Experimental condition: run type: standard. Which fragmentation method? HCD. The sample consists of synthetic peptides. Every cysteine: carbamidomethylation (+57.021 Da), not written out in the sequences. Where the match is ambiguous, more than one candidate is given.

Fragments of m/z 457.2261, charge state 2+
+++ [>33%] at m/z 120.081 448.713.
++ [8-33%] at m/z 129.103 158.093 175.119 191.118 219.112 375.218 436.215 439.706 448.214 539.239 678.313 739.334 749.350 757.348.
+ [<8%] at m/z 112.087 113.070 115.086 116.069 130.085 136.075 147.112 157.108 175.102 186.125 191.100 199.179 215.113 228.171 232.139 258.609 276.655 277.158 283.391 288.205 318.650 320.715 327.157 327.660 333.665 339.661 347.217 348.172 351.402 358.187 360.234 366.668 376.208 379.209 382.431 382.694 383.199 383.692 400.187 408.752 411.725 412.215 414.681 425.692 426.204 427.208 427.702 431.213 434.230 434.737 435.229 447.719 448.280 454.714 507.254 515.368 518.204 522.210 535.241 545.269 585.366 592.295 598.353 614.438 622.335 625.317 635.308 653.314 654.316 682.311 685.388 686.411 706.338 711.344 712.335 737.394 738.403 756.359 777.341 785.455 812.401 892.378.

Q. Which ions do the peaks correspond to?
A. y1 +R (175.119), y2 +G (232.139), y3 +F (379.209), y4 +C (539.239), y5^2 +R (348.172), y6^2 +A (383.692), b2 +FA (219.112), b3 +R (375.218), b4 +C (535.241), b5 +F (682.311), b6 +G (739.334), y1-H2O (157.108), y1-NH3 (158.093), y2-NH3 (215.113), y4-NH3 (522.210), y5-NH3 (678.313), y5-NH3^2 (339.661), y6-NH3 (749.350), b3-NH3 (358.187), a2 (191.118), a3 (347.217), a5 (654.316), precursor-NH3^2 (448.713), imm(R-NH3) (112.087), imm(F) (120.081)

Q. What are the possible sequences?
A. FARCFGR
Match probability: 99%

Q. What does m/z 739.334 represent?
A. Assignment for m/z 739.334: b6, i.e. the first 6 residues (FARCFG), charge 1+.

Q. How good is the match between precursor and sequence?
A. Computed m/z 457.2267, giving -1.3 ppm error.

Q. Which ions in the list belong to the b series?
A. b2, b3, b4, b5 and b6.

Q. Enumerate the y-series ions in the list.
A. y1, y2, y3, y4, y5 and y6.